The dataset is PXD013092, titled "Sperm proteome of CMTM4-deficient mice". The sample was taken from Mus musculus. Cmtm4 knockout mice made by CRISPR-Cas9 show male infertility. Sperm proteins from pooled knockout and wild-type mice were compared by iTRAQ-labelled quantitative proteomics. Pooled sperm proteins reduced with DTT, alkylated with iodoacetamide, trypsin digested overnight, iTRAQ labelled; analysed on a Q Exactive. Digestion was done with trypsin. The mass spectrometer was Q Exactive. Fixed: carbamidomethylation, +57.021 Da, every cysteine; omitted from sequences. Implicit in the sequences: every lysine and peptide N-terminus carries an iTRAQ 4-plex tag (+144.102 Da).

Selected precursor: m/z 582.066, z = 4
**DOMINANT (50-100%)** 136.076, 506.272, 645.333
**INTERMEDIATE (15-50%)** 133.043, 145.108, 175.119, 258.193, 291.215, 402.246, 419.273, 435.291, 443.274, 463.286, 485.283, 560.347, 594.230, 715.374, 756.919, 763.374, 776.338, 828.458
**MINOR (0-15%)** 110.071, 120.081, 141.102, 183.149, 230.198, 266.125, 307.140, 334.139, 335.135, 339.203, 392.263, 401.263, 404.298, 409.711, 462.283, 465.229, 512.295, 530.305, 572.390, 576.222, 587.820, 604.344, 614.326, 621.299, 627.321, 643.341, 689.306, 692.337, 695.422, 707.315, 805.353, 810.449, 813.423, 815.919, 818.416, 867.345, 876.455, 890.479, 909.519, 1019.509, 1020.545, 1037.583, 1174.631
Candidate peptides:
- LGQSDPAPLQHQVDIYQK (prob. 0.99)
Modifications: only the fixed ones; Calculated monoisotopic mass: 2324.2368 Da; Precursor neutral mass: 2324.235 Da; Stretches of unproven order: G2-Q3, P6-A7, P8-Q10, I15-Y16
Labelled peaks:
m/z 291.22: y1
m/z 419.27: y2
m/z 695.42: y4
m/z 810.45: y5
m/z 909.52: y6
m/z 1037.58: y7
m/z 1174.63: y8
m/z 587.82: y8 2+
m/z 756.92: y11 2+
m/z 258.19: b1
m/z 443.27: b3
m/z 530.31: b4
m/z 645.33: b5
m/z 813.42: b7
m/z 815.92: b14 2+
m/z 401.26: y2-H2O
m/z 402.25: y2-NH3
m/z 1020.55: y7-NH3
m/z 643.34: y9-NH3 2+
m/z 512.30: b4-H2O
m/z 627.32: b5-H2O
m/z 230.20: a1
m/z 339.20: PLQ internal
m/z 110.07: imm(H)
m/z 136.08: imm(Y)
m/z 145.11: whole tag